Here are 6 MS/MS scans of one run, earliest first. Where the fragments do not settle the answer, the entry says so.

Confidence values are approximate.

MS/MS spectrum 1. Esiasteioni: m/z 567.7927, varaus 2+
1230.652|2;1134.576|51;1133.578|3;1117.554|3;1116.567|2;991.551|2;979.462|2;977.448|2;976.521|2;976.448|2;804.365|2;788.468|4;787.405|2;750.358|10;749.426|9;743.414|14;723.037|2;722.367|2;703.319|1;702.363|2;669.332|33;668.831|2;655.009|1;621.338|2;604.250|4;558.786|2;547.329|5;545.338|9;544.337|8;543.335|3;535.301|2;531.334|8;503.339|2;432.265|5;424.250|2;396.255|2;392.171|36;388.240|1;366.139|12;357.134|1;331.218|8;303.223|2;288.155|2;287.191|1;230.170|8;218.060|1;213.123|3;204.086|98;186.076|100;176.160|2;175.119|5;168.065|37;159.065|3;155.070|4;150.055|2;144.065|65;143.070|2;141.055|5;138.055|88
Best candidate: (+229.16)-TTVPDGC(+57.02)R 55%
Fragment ions:
1230.652|2 "?";1134.576|51 "parent";1133.578|3 "?";1117.554|3 "?";1116.567|2 "?";991.551|2 "?";979.462|2 "?";977.448|2 "?";976.521|2 "?";976.448|2 "?";804.365|2 "y7";788.468|4 "?";787.405|2 "?";750.358|10 "?";749.426|9 "?";743.414|14 "b5";723.037|2 "?";722.367|2 "?";703.319|1 "y6";702.363|2 "?";669.332|33 "?";668.831|2 "?";655.009|1 "?";621.338|2 "?";604.250|4 "y5";558.786|2 "parent-H2O++";547.329|5 "?";545.338|9 "?";544.337|8 "?";543.335|3 "?";535.301|2 "?";531.334|8 "b3";503.339|2 "a3";432.265|5 "b2";424.250|2 "?";396.255|2 "?";392.171|36 "y3";388.240|1 "?";366.139|12 "?";357.134|1 "?";331.218|8 "b1";303.223|2 "a1";288.155|2 "?";287.191|1 "?";230.170|8 "cleaved tag";218.060|1 "?";213.123|3 "?";204.086|98 "?";186.076|100 "?";176.160|2 "?";175.119|5 "y1";168.065|37 "?";159.065|3 "?";155.070|4 "?";150.055|2 "?";144.065|65 "?";143.070|2 "?";141.055|5 "?";138.055|88 "?"

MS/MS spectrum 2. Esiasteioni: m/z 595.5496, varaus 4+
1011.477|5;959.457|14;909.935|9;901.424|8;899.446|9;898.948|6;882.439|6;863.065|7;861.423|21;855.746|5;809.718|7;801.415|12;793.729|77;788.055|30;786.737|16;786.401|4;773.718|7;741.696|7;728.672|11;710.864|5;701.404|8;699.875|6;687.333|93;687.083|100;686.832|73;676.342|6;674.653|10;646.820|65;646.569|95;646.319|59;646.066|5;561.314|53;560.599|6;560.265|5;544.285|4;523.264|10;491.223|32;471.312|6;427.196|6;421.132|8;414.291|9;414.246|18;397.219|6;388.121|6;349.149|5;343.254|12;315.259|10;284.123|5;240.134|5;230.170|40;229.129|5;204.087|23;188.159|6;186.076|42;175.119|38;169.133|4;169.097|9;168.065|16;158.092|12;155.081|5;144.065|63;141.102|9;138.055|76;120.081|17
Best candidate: (+229.16)-LAGTESPVREEPGEDFPAAR + a sodium ion in place of a proton (+21.982 Da) (site open) 40%
Fragment ions:
1011.477|5 "?";959.457|14 "?";909.935|9 "b15++";901.424|8 "b15-NH3++";899.446|9 "?";898.948|6 "?";882.439|6 "?";863.065|7 "?";861.423|21 "?";855.746|5 "?";809.718|7 "?";801.415|12 "?";793.729|77 "parent+++";788.055|30 "?";786.737|16 "?";786.401|4 "?";773.718|7 "?";741.696|7 "?";728.672|11 "?";710.864|5 "?";701.404|8 "b5";699.875|6 "b11++";687.333|93 "?";687.083|100 "?";686.832|73 "?";676.342|6 "y6";674.653|10 "?";646.820|65 "?";646.569|95 "?";646.319|59 "?";646.066|5 "?";561.314|53 "y5";560.599|6 "y15+++ M+1";560.265|5 "y15+++";544.285|4 "y5-NH3";523.264|10 "?";491.223|32 "y9++";471.312|6 "b3";427.196|6 "?";421.132|8 "?";414.291|9 "b2";414.246|18 "y4";397.219|6 "y4-NH3";388.121|6 "?";349.149|5 "?";343.254|12 "b1";315.259|10 "a1";284.123|5 "?";240.134|5 "?";230.170|40 "cleaved tag";229.129|5 "y2-NH3";204.087|23 "?";188.159|6 "?";186.076|42 "?";175.119|38 "y1";169.133|4 "?";169.097|9 "?";168.065|16 "?";158.092|12 "y1-NH3";155.081|5 "?";144.065|63 "?";141.102|9 "?";138.055|76 "?";120.081|17 "F immonium"

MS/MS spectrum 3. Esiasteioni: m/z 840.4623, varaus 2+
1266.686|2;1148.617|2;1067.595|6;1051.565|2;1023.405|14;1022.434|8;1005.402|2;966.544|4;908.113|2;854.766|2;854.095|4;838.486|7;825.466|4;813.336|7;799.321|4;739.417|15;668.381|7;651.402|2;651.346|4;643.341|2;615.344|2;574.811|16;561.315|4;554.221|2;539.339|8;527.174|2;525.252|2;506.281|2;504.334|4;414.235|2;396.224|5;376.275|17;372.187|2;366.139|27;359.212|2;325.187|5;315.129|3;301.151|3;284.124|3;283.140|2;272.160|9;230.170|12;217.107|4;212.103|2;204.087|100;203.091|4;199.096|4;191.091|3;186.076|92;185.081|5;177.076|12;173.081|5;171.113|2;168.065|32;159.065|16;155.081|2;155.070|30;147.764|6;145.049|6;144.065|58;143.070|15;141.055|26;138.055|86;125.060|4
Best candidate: SALAAAQTQVAEYK(+229.16) 90%
Modified residues: a TMT 6/10/11-plex tag on K14 | Error: +0.5 ppm | Source protein: Golgi integral membrane protein 4 (GOLIM4, O00461)
Fragment ions:
1266.686|2 "y9";1148.617|2 "?";1067.595|6 "y7";1051.565|2 "?";1023.405|14 "?";1022.434|8 "?";1005.402|2 "?";966.544|4 "y6";908.113|2 "?";854.766|2 "?";854.095|4 "?";838.486|7 "y5";825.466|4 "?";813.336|7 "?";799.321|4 "?";739.417|15 "y4";668.381|7 "y3";651.402|2 "?";651.346|4 "?";643.341|2 "?";615.344|2 "?";574.811|16 "?";561.315|4 "?";554.221|2 "?";539.339|8 "y2";527.174|2 "?";525.252|2 "?";506.281|2 "?";504.334|4 "?";414.235|2 "b5";396.224|5 "b5-H2O";376.275|17 "y1";372.187|2 "?";366.139|27 "?";359.212|2 "?";325.187|5 "b4-H2O";315.129|3 "?";301.151|3 "?";284.124|3 "?";283.140|2 "?";272.160|9 "b3";230.170|12 "cleaved tag";217.107|4 "?";212.103|2 "?";204.087|100 "?";203.091|4 "?";199.096|4 "?";191.091|3 "?";186.076|92 "?";185.081|5 "?";177.076|12 "?";173.081|5 "?";171.113|2 "?";168.065|32 "?";159.065|16 "?";155.081|2 "?";155.070|30 "?";147.764|6 "?";145.049|6 "?";144.065|58 "?";143.070|15 "?";141.055|26 "?";138.055|86 "?";125.060|4 "?"

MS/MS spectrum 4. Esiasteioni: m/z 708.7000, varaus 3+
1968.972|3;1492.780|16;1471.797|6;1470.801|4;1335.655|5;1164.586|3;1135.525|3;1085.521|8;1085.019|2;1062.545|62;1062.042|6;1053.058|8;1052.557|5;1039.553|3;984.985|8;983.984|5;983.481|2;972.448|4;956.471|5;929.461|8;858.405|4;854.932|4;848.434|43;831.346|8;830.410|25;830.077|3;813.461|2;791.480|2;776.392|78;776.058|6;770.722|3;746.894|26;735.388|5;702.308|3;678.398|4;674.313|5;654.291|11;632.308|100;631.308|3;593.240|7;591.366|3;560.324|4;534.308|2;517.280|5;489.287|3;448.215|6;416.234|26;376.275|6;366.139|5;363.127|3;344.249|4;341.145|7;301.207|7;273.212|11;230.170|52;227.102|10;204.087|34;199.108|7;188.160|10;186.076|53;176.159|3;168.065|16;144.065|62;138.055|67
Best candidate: (+229.16)-ADTDPENLPEISSQK(+229.16) plus a sodium ion in place of a proton (+21.982 Da), site not determined 90%
Source protein: Endoplasmic reticulum mannosyl-oligosaccharide 1,2-alpha-mannosidase (MAN1B1, Q9UKM7)
Fragment ions:
1968.972|3 "?";1492.780|16 "y11";1471.797|6 "?";1470.801|4 "?";1335.655|5 "?";1164.586|3 "?";1135.525|3 "?";1085.521|8 "b8";1085.019|2 "?";1062.545|62 "parent++";1062.042|6 "?";1053.058|8 "?";1052.557|5 "?";1039.553|3 "y7";984.985|8 "?";983.984|5 "?";983.481|2 "?";972.448|4 "b7";956.471|5 "?";929.461|8 "?";858.405|4 "b6";854.932|4 "y13++";848.434|43 "?";831.346|8 "?";830.410|25 "a6";830.077|3 "?";813.461|2 "?";791.480|2 "y5";776.392|78 "?";776.058|6 "?";770.722|3 "?";746.894|26 "y11++";735.388|5 "?";702.308|3 "PENLPE(+21.98) internal";678.398|4 "y4";674.313|5 "?";654.291|11 "?";632.308|100 "b4";631.308|3 "?";593.240|7 "?";591.366|3 "y3";560.324|4 "?";534.308|2 "?";517.280|5 "b3";489.287|3 "a3";448.215|6 "?";416.234|26 "b2";376.275|6 "y1";366.139|5 "?";363.127|3 "?";344.249|4 "?";341.145|7 "PEN internal";301.207|7 "b1";273.212|11 "a1";230.170|52 "cleaved tag";227.102|10 "?";204.087|34 "?";199.108|7 "?";188.160|10 "?";186.076|53 "?";176.159|3 "?";168.065|16 "?";144.065|62 "?";138.055|67 "?"

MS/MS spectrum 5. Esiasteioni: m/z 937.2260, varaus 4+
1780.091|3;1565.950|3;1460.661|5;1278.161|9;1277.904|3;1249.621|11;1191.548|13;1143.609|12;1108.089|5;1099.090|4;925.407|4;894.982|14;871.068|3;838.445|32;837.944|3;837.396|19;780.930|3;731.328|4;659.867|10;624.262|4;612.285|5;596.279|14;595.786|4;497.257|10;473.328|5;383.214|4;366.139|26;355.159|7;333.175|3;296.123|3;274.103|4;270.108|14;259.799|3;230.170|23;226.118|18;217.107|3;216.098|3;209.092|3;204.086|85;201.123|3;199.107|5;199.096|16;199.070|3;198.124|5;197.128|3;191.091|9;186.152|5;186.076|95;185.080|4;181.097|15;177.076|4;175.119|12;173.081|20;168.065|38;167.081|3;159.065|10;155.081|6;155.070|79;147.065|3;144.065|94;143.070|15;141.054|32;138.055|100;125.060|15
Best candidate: (+229.16)-SEEEGSLK(+229.16)LEDLPTVEAPGDPQEPQN(+0.98)NAHR 85%; alternatively (+229.16)-SEEEGSLK(+229.16)LEDLPTVEAPGDPQEPQNN(+0.98)AHR 5%
Modified residues: a TMT 6/10/11-plex tag on the N-terminus, a TMT 6/10/11-plex tag on K8 and deamidation on N26 | Error: +7.1 ppm | Source protein: Carbonic anhydrase 9 (CA9, Q16790)
Fragment ions (best match):
1780.091|3 "?";1565.950|3 "?";1460.661|5 "y13";1278.161|9 "b20++";1277.904|3 "?";1249.621|11 "?";1191.548|13 "y10";1143.609|12 "b17++";1108.089|5 "b16++";1099.090|4 "b16-H2O++";925.407|4 "?";894.982|14 "b12++";871.068|3 "?";838.445|32 "b11++";837.944|3 "?";837.396|19 "y7";780.930|3 "b10++";731.328|4 "?";659.867|10 "b8++";624.262|4 "?";612.285|5 "y5";596.279|14 "y10++";595.786|4 "?";497.257|10 "y4";473.328|5 "?";383.214|4 "y3";366.139|26 "?";355.159|7 "?";333.175|3 "?";296.123|3 "?";274.103|4 "?";270.108|14 "?";259.799|3 "?";230.170|23 "cleaved tag";226.118|18 "?";217.107|3 "?";216.098|3 "?";209.092|3 "?";204.086|85 "?";201.123|3 "?";199.107|5 "?";199.096|16 "?";199.070|3 "?";198.124|5 "?";197.128|3 "?";191.091|9 "?";186.152|5 "?";186.076|95 "?";185.080|4 "?";181.097|15 "?";177.076|4 "?";175.119|12 "y1";173.081|20 "?";168.065|38 "?";167.081|3 "?";159.065|10 "?";155.081|6 "?";155.070|79 "?";147.065|3 "?";144.065|94 "?";143.070|15 "?";141.054|32 "?";138.055|100 "?";125.060|15 "?"

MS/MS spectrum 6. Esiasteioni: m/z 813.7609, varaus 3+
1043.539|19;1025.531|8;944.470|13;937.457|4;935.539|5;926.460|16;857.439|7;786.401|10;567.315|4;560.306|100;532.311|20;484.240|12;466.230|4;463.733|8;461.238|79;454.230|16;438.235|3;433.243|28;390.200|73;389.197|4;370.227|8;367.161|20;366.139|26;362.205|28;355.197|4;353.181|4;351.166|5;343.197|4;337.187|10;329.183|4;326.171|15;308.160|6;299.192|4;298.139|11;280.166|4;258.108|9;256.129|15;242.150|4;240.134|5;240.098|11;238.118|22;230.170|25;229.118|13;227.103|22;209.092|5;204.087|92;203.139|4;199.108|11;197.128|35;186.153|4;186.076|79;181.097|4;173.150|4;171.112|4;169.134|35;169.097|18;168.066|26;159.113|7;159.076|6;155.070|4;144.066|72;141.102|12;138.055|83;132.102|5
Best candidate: (+229.16)-C(+57.02)AVPEASVPASVEPVEQLGSAL 90%
Modified residues: a TMT 6/10/11-plex tag on the N-terminus and carbamidomethylation on C1 | Error: +1.8 ppm | Source protein: Protein shisa-5 (SHISA5, Q8N114)
Fragment ions:
1043.539|19 "b8";1025.531|8 "b8-H2O";944.470|13 "b7";937.457|4 "?";935.539|5 "?";926.460|16 "b7-H2O";857.439|7 "b6";786.401|10 "b5";567.315|4 "PVEQL internal";560.306|100 "b3";532.311|20 "a3";484.240|12 "PEASV internal";466.230|4 "?";463.733|8 "?";461.238|79 "b2";454.230|16 "PVEQ internal";438.235|3 "?";433.243|28 "a2";390.200|73 "b1";389.197|4 "?";370.227|8 "?";367.161|20 "?";366.139|26 "?";362.205|28 "a1";355.197|4 "ASVP internal";353.181|4 "?";351.166|5 "?";343.197|4 "?";337.187|10 "?";329.183|4 "y4-H2O";326.171|15 "VPE internal";308.160|6 "VPE-H2O internal";299.192|4 "?";298.139|11 "PEA internal";280.166|4 "?";258.108|9 "?";256.129|15 "PAS internal";242.150|4 "?";240.134|5 "?";240.098|11 "?";238.118|22 "PAS-H2O internal";230.170|25 "cleaved tag";229.118|13 "?";227.103|22 "?";209.092|5 "?";204.087|92 "?";203.139|4 "y2";199.108|11 "?";197.128|35 "?";186.153|4 "?";186.076|79 "?";181.097|4 "?";173.150|4 "?";171.112|4 "?";169.134|35 "?";169.097|18 "?";168.066|26 "?";159.113|7 "?";159.076|6 "?";155.070|4 "?";144.066|72 "?";141.102|12 "?";138.055|83 "?";132.102|5 "y1"

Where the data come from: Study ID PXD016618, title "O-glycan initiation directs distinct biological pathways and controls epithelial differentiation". organism=Homo sapiens. The study asks which biological pathways depend on each of the three main O-glycan initiating enzymes (GalNAc-T1, T2, T3) in keratinocytes. Isogenic HaCaT knockout lines were compared with wild type using transcriptomics, phosphoproteomics and differential O-glycoproteomics. These runs are high pH fractions of one TMT10plex-labelled mix of wild type and knockout clones, enriched for O-glycopeptides by Jacalin lectin. The sample: run type: fraction series; strain: HaCaT; material: keratinocyte cell line; extract: Jacalin lectin enriched desialylated O-glycopeptides; method: TMT10plex, Orbitrap Fusion, HCD/ETD; mixed conditions: wild type, GALNT1 knockout, GALNT2 knockout, GALNT3 knockout (three clones each); fraction: high pH fraction 2. Proteins were digested with trypsin.